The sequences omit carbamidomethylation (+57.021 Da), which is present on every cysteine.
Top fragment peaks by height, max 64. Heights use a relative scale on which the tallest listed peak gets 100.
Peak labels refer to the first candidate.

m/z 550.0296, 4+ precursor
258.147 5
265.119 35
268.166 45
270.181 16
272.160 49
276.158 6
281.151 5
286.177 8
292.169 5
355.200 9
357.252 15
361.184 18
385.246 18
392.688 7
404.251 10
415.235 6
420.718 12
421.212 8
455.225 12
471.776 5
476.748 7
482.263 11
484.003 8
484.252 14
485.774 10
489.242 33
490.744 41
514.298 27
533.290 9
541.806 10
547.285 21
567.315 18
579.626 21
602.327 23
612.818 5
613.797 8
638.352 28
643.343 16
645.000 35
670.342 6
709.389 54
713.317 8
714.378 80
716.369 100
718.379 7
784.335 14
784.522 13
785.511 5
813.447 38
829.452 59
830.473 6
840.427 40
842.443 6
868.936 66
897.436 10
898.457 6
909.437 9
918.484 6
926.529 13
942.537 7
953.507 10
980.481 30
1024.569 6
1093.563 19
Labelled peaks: 276.158 [y2], 404.251 [y3], 567.315 [y4], 638.352 [y5], 709.389 [y6], 355.200 [y6²⁺], 840.427 [y7], 420.718 [y7²⁺], 953.507 [y8], 868.936 [y15²⁺], 579.626 [y15³⁺], 645.000 [y17³⁺], 484.003 [y17⁴⁺], 265.119 [b2], 897.436 [b16²⁺], 258.147 [y2-H2O], 613.797 [b11-H2O²⁺], 670.342 [b12-H2O²⁺], 421.212 [internal-YKE], 713.317 [internal-PRNESE], 484.252 [y17⁴⁺ M+1]
Proposed peptides:
  YTPVPRNESEALMAAYKEK 0.99
Molecular formula: C97H153N25O31S; Calculated monoisotopic mass: 2196.0885 Da; Error: +0.4 ppm; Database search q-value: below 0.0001; Protein: Elongation factor G 1 (fusA1, Q1D9P5); Location: 677-695; Neutral mass: 2196.089 Da; Order not shown by the fragments: Y1-T2, P3-V4, P5-A11, E18-K19
Another precursor seems to contribute: TGLINIQGER (2+), giving 272.160 [b3], 361.184 [y3], 385.246 [b4], 489.242 [y4], 602.327 [y5], 716.369 [y6], 829.452 [y7], 942.537 [y8]

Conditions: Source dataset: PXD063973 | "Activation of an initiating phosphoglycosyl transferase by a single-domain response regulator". Sample source (organism): Myxococcus xanthus DK 1622. Experimental condition: strain: DK1622 background; material: cells. Cleaved with trypsin. Data were collected with HCD fragmentation on Orbitrap Exploris 480.